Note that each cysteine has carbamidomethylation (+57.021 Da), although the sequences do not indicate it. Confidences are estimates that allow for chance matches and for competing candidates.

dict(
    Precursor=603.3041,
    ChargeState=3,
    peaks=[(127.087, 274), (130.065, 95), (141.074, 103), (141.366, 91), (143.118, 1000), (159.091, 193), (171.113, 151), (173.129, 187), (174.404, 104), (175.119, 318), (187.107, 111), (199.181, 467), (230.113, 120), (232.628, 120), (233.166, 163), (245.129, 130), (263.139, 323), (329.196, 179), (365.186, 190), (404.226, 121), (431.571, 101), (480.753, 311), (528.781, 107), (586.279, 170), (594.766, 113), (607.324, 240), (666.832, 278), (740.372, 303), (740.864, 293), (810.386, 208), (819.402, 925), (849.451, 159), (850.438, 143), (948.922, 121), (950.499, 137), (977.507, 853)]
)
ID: GIGTFEFLVDDERPGR, probability 90%
Mods: none; Calculated monoisotopic mass: 1806.8901 Da; Precursor error: +0.2 ppm; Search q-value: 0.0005; Neutral mass: 1806.890 Da; Order taken from the database: G1-I2, G3-F5, E6-F7, L8-D10, D11-R13, P14-G15
Peak labels: [(175.119, "y1"), (329.196, "y3"), (365.186, "y6²⁺"), (528.781, "y9²⁺"), (666.832, "y11²⁺"), (819.402, "y14²⁺"), (171.113, "b2"), (143.118, "a2")]

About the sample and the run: The sample was taken from Pseudomonas aeruginosa BWHPSA046. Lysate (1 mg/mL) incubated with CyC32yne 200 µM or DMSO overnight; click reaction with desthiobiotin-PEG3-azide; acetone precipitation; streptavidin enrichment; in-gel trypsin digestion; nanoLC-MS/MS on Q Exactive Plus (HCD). Experimental condition: strain: PAO1; material: total cell lysate; extract: streptavidin enrichment of desthiobiotin-clicked proteins. Cleaved with trypsin. These spectra were measured on Q Exactive Plus. Where isotope peaks gave a fragment's charge, it was converted to its singly charged m/z.